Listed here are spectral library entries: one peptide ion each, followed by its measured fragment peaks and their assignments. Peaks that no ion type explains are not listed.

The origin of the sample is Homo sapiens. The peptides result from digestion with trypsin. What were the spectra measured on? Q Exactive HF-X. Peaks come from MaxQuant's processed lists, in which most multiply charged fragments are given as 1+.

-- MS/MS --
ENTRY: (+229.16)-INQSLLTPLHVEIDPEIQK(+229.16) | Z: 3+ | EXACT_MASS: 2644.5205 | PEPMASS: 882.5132
#Product m/z,rel. int.,Ion
110.071,83,imm H
183.149,6,PL-CO internal
199.108,4,TP internal
201.124,3,SL internal
209.140,10,HV-CO internal
211.144,4,PL internal
227.103,7,PE internal
229.118,3,VE internal
230.170,56,tag ion
237.135,11,HV internal
315.259,3,a1+
342.129,3,DPE internal
343.254,6,b1+
348.167,6,HVE-H2O internal
348.203,11,PLH internal
366.177,5,HVE internal
376.276,54,y1+
447.271,3,PLHV internal
457.297,4,b2+
504.334,21,y2+
576.313,4,PLHVE internal
585.356,7,b3+
617.419,16,y3+
654.378,9,b4-H2O+
672.388,17,b4+
746.461,4,y4+
757.480,5,a5+
767.462,9,b5-H2O+
785.472,32,b5+
843.514,100,y5+
870.561,3,a6+
898.556,31,b6+
958.541,20,y6+
971.612,3,a7+
981.593,30,b7-H2O+
999.604,60,b7+
1071.625,10,y7+
1078.647,7,b8-H2O+
1181.746,6,a9+
1182.652,3,y8-H2O+
1200.668,16,y8+
1209.742,38,b9+
1299.734,13,y9+
1318.803,13,a10+
1346.800,27,b10+
1436.797,6,y10+
1445.869,12,b11+
1574.911,18,b12+
1803.023,8,b14+
Reliability: 99%

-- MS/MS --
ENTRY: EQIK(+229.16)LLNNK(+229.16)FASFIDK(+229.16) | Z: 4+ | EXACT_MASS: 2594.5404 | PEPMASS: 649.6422
#Product m/z,rel. int.,Ion
101.071,6,imm Q
102.055,9,a1+
120.081,45,imm F
230.170,100,tag ion
240.098,20,b2-H2O+
241.082,4,b2-NH3+
258.108,14,b2+
353.182,11,b3-H2O+
376.276,72,y1+
491.302,33,y2+
584.433,6,IK(+229.16)L internal
586.351,8,NNK(+229.16) internal
604.387,17,y3+
710.439,21,b4-H2O+
728.449,11,b4+
734.427,4,y4-NH3+
751.454,6,y4+
823.523,6,b5-H2O+
838.481,9,y5+
841.535,4,b5+
909.523,5,y6+
1056.592,4,y7+
1413.850,4,y8+
1527.895,8,y9+
1624.910,5,y10-NH3+
1641.936,28,y10+
1755.022,9,y11+
2225.363,8,y13+
2338.446,4,y14+
Reliability: 99%

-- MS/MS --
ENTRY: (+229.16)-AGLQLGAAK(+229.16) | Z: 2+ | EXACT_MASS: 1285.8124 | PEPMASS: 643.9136
#Product m/z,rel. int.,Ion
101.071,2,imm Q
230.170,100,tag ion
242.149,1,LGA internal
273.212,6,a1+
301.207,9,b1+
358.228,10,b2+
376.275,34,y1+
443.317,7,a3+
447.312,9,y2+
471.314,13,b3+
518.349,4,y3+
571.376,3,a4+
575.371,13,y4+
599.371,16,b4+
684.459,2,a5+
688.454,8,y5+
712.455,6,b5+
769.477,5,b6+
799.487,2,y6-NH3+
812.518,2,a7+
816.514,4,y6+
840.513,5,b7+
911.551,3,b8+
986.619,5,y8+
1286.817,80,p+
Reliability: 99%

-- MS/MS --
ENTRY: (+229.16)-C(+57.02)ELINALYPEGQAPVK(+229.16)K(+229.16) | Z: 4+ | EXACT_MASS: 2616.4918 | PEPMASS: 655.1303
#Product m/z,rel. int.,Ion
101.071,4,imm Q
102.055,4,imm E
136.076,44,imm Y
158.092,4,NA-CO internal
186.087,7,NA internal
187.071,2,EG internal
199.108,14,PE-CO internal
215.139,4,EL-CO internal
227.103,12,PE internal
228.134,8,IN internal
230.170,39,tag ion
243.134,9,EL internal
284.124,8,PEG internal
299.171,2,INA internal
376.275,53,y1+
390.201,4,b1+
412.182,7,PEGQ internal
483.220,4,PEGQA internal
519.243,18,b2+
632.327,47,b3+
717.416,4,a4+
733.533,7,y2+
745.411,39,b4+
832.600,3,y3+
859.454,45,b5+
902.497,4,a6+
929.654,61,y4+
930.491,62,b6+
1000.691,28,y5+
1015.583,2,a7+
1043.575,16,b7+
1111.725,3,y6-NH3+
1128.750,5,y6+
1168.746,2,y7-NH3+
1185.772,43,y7+
1206.640,2,b8+
1296.800,6,y8-H2O+
1314.815,23,y8+
1394.845,3,y9-NH3+
1411.867,100,y9+
1574.931,12,y10+
Reliability: 99%

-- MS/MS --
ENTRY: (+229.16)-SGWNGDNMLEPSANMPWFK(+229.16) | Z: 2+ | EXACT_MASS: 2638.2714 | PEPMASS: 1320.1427
#Product m/z,rel. int.,Ion
102.055,2,imm E
230.170,59,tag ion
284.139,4,PW internal
289.206,3,a1+
317.202,12,b1+
346.229,2,a2+
370.172,7,PSAN internal
374.223,13,b2+
376.276,38,y1+
501.213,4,PSANM internal
523.344,34,y2+
532.307,12,a3+
560.303,13,b3+
674.342,16,b4+
709.423,4,y3+
731.366,6,b5+
806.476,100,y4+
846.393,40,b6+
932.442,2,a7+
937.519,11,y5+
960.435,25,b7+
1051.560,5,y6+
1063.482,11,a8+
1091.476,33,b8+
1122.597,2,y7+
1176.569,7,a9+
1204.561,25,b9+
1209.630,2,y8+
1305.604,4,a10+
1306.680,32,y9+
1311.623,2,p-NH3++
1333.602,44,b10+
1417.714,3,y10-H2O+
1702.754,5,b14+
Reliability: 99%